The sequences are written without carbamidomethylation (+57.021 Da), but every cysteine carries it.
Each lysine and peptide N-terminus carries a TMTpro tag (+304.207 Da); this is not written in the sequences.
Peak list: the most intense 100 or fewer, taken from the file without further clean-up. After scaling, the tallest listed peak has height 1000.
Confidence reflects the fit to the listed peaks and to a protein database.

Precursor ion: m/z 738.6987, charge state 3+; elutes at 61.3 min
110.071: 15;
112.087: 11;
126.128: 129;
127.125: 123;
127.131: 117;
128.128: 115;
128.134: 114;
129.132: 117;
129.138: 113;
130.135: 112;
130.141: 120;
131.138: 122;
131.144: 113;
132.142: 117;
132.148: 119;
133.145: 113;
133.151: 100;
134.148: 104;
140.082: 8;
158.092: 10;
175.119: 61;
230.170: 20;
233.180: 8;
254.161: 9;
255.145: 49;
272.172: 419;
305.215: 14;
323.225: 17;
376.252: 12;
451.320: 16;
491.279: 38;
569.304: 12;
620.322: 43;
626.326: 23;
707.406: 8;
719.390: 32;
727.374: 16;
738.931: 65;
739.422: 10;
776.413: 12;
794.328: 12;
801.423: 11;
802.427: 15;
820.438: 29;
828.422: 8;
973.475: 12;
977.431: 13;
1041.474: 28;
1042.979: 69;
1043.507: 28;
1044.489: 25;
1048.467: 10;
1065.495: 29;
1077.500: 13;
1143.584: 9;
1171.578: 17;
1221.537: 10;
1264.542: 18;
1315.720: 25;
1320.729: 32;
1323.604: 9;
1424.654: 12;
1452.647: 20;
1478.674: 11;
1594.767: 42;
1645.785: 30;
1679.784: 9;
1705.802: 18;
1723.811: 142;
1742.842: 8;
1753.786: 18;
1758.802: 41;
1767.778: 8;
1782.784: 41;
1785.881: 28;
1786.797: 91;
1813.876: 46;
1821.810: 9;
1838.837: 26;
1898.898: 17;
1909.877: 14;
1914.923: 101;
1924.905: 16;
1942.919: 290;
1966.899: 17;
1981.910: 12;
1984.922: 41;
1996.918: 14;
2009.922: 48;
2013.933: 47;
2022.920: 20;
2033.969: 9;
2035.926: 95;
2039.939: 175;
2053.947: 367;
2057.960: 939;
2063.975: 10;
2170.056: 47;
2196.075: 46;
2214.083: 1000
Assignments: 175.119 -> y(1) +R, 272.172 -> y(2) +P, 569.304 -> y(5) +PAE, 626.326 -> y(6) +G, 727.374 -> y(7) +T, 828.422 -> y(8) +T, 1043.507 -> y(11) +AGS, 1594.767 -> y(16), 1723.811 -> y(17) +E, 1838.837 -> y(18) +D, 376.252 -> b(1) +A, 491.279 -> b(2) +D, 620.322 -> b(3) +E, 719.390 -> b(4) +V, 820.438 -> b(5) +T, 1171.578 -> b(8) +LSE[Cation:Na], 1645.785 -> b(14), 1742.842 -> b(15) +P, 1813.876 -> b(16) +A, 1942.919 -> b(17) +E, 158.092 -> y(1)-NH3, 254.161 -> y(2)-H2O, 255.145 -> y(2)-NH3, 1264.542 -> y(13)-NH3, 1478.674 -> y(15)-NH3, 1705.802 -> y(17)-H2O, 1821.810 -> y(18)-NH3, 802.427 -> b(5)-H2O, 1924.905 -> b(17)-H2O, 1143.584 -> a(8), 1785.881 -> a(16), 1914.923 -> a(17), 2214.083 -> parent, 112.087 -> imm(R-NH3), 305.215 -> intact tag, 126.128 -> reporter ion, 127.125 -> reporter ion, 127.131 -> reporter ion, 128.128 -> reporter ion, 128.134 -> reporter ion, 129.132 -> reporter ion, 129.138 -> reporter ion, 130.135 -> reporter ion, 130.141 -> reporter ion, 131.138 -> reporter ion, 131.144 -> reporter ion, 132.142 -> reporter ion, 132.148 -> reporter ion, 133.145 -> reporter ion, 133.151 -> reporter ion, 134.148 -> reporter ion
Candidates, best first:
- ADEVTLSEAGSTTGPAEPR, carrying a sodium ion in place of a proton (+21.982 Da) at an undetermined site (prob. 0.90)
Source protein: Paralemmin-1 (Palm, Q920Q0)
Organism: Rattus norvegicus

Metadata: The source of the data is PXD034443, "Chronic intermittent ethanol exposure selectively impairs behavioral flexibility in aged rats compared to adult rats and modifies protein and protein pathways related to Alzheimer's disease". organism=Rattus norvegicus. Experimental condition: material: hippocampus; time: young adult (8 weeks old at start); tmt mix: ethanol gavage and water gavage rats; fraction: 5. Cleavage enzyme: trypsin. Mass spectrometer used: Q Exactive HF.